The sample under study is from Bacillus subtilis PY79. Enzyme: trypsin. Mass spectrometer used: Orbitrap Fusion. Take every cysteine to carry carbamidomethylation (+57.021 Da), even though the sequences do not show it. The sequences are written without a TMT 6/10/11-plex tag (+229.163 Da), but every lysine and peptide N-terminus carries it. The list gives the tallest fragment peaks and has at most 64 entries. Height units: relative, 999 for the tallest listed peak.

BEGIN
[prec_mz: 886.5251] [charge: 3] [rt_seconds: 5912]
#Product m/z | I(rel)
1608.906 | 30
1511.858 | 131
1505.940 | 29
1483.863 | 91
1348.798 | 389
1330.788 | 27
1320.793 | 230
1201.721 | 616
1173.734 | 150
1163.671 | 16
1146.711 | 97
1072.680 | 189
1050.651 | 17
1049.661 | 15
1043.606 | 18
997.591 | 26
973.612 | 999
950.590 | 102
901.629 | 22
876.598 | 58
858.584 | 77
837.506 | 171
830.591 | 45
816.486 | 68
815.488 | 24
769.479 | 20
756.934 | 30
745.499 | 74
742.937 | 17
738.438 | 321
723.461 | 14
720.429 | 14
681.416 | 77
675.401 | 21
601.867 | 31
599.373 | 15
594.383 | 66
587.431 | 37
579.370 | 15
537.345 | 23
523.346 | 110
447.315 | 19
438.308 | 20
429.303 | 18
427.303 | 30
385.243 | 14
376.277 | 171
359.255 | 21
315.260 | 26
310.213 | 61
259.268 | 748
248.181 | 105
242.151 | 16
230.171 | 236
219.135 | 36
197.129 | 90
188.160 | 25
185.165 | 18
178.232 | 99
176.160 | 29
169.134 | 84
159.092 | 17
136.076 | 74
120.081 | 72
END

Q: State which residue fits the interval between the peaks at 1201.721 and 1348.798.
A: With a residue mass of 147.068, phenylalanine (F) matches the gap of 147.077.

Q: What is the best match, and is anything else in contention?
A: KGTLN(deam)VEFYPVLVGSAFK
Confidence: almost certain, 99%

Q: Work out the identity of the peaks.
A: y1 376.277, y2 523.346, y3 594.383, y4 681.416, y5 738.438, y6 837.506, y7 950.590, y8 1049.661, y9 1146.711, b1 587.431, b3 745.499, b4 858.584, b5 973.612, b6 1072.680, b7 1201.721, b8 1348.798, b9 1511.858, b10 1608.906, y1-NH3 359.255, y5-H2O 720.429, b8-H2O 1330.788, a4 830.591, a7 1173.734, a8 1320.793, a9 1483.863, internal-PV-CO 169.134, internal-PV 197.129, internal-PVL 310.213, imm. F 120.081, imm. Y 136.076, tag ion 230.171